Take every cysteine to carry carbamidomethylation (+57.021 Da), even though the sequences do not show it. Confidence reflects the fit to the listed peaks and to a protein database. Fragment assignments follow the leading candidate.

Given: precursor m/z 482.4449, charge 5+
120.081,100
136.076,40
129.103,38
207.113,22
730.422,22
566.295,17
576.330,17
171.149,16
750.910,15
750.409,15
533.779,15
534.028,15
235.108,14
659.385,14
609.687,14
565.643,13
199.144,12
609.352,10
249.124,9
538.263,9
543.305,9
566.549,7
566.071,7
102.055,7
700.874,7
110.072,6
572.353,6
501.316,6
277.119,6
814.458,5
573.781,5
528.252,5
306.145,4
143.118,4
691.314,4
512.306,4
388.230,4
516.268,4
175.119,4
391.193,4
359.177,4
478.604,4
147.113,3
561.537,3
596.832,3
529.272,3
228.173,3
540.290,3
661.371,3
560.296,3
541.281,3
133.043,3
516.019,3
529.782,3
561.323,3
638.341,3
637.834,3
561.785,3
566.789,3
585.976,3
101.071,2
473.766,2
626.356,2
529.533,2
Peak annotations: 175.119 y1+; 391.193 y3+; 528.252 y4+; 691.314 y5+; 538.263 y9++; 359.177 y9+++; 573.781 y10++; 637.834 y11++; 277.119 b2+; 249.124 a2+; 102.055 Imm-E; 110.072 Imm-H; 120.081 Imm-F; 136.076 Imm-Y; 638.341 y11++ 13C
Interpretation: FEAPRYEAGIKAPSSIYHSER (90%)
Modified residues: none | Formula: C108H162N30O33 | Theoretical neutral mass: 2407.1921 Da | Error: -1.6 ppm | Backbone bonds with an ion: 8 of 20 | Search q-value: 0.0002

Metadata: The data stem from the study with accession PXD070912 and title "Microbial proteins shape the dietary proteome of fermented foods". Sample conditions: material: tempeh; extract: SDS lysate, S-Trap tryptic peptides. Proteins were digested with trypsin. These are HCD spectra acquired on Orbitrap Exploris 480.